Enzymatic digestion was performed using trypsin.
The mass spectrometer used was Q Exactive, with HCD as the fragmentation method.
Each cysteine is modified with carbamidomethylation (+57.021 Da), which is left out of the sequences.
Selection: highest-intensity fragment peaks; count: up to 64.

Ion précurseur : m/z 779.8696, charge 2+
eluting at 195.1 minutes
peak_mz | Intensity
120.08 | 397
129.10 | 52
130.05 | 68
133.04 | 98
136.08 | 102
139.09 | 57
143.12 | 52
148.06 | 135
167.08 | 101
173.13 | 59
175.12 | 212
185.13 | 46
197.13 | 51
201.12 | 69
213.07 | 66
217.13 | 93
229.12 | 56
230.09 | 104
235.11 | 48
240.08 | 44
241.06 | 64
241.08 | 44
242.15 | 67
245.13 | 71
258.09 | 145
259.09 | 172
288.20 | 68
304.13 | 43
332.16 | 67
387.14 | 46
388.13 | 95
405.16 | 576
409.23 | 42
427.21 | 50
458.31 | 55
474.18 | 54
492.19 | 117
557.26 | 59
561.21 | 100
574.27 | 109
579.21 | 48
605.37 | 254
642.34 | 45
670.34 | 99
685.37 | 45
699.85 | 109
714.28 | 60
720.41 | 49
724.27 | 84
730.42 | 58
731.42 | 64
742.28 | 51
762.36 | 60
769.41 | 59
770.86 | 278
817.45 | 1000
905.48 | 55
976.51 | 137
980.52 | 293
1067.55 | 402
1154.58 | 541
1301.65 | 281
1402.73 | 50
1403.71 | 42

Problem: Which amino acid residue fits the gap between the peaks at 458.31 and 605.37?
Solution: The gap equals 147.06 and corresponds to phenylalanine (F), which has a residue mass of 147.07.

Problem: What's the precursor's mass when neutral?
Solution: Subtract 1.00728 from the m/z and multiply the result by 2: 1557.725 Da.

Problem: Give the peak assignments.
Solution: {"y1 +R": 175.12, "y2 +L": 288.20, "y4 +AV": 458.31, "y5 +F": 605.37, "y6 +D": 720.41, "y7 +P": 817.45, "y7++": 409.23, "y8 +Y": 980.52, "y9 +S": 1067.55, "y10 +S": 1154.58, "y11 +F": 1301.65, "y12++ +P": 699.85, "b2 +CP": 258.09, "b3 +F": 405.16, "b4 +S": 492.19, "b2-H2O": 240.08, "b3-H2O": 387.14, "b4-H2O": 474.18, "b5-H2O": 561.21, "b6-H2O": 724.27, "a1": 133.04, "a2": 230.09, "p-H2O++": 770.86, "PF-CO internal": 217.13, "FS internal": 235.11, "PF internal": 245.13, "PFS internal": 332.16, "Imm-F": 120.08, "Imm-Y": 136.08}

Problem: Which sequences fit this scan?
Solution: CPFSSYPDFAVLR
Confidence in the match: 0.99